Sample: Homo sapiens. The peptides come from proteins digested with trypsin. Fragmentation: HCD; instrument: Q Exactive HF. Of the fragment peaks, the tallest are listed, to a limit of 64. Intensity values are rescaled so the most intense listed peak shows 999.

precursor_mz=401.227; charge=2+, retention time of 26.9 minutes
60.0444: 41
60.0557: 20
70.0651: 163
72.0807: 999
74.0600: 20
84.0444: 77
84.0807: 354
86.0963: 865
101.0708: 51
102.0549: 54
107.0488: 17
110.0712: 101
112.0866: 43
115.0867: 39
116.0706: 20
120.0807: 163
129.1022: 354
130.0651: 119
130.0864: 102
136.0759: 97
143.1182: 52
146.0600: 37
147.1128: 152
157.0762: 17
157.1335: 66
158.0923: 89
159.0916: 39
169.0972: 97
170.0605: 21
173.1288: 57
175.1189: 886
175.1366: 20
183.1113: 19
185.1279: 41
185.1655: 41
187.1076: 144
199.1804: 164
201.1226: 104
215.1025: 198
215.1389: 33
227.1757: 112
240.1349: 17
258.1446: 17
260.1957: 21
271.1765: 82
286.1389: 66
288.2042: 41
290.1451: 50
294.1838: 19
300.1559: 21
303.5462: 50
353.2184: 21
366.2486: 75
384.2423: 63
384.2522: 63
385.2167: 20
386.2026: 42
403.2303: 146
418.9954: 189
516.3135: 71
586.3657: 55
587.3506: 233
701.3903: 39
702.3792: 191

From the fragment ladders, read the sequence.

With m/z 401.227 and charge 2+, the precursor has a neutral mass of 800.439 Da.

Series: y; read from: C-terminus; start: water plus a proton (19.018):
y1 175.1189: +156.1011 = R
y2 290.1451: +115.0262 = possibly D
y3 403.2303: +113.0852 = L/I
y4 516.3135: +113.0832 = L/I
y5 587.3506: +71.0371 = A
y6 702.3792: +115.0286 = D
Spacing between the final y ion and MH+: 99.07 = V

The b ladder begins at 1.007 (a proton) and is read from the N-terminus:
b2 215.1025: +214.0952 = a mass that would fit D + V
b3 286.1389: +71.0364 = A

That gives VDALL[115.0262 Da]R; these steps do not settle the rest. L = Leu or Ile.

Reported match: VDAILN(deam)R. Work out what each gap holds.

The gap of 115.0262 is N(deam), calculated 115.027.
Whole peptide: calculated 800.439 Da, measured 800.439.

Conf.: near certain
What each peak is: {"imm V": 72.0807, "imm L/I": 86.0963, "imm R-NH3": 112.0866, "internal AI-CO": 157.1335, "y1-NH3": 158.0923, "y1": 175.1189, "internal AI": 185.1279, "a2": 187.1076, "internal IL-CO": 199.1804, "b2": 215.1025, "internal IL": 227.1757, "a3": 258.1446, "b3": 286.1389, "y2": 290.1451, "internal DAI": 300.1559, "y3-H2O": 385.2167, "y3-NH3": 386.2026, "y3": 403.2303, "y4": 516.3135, "y5": 587.3506, "y6": 702.3792}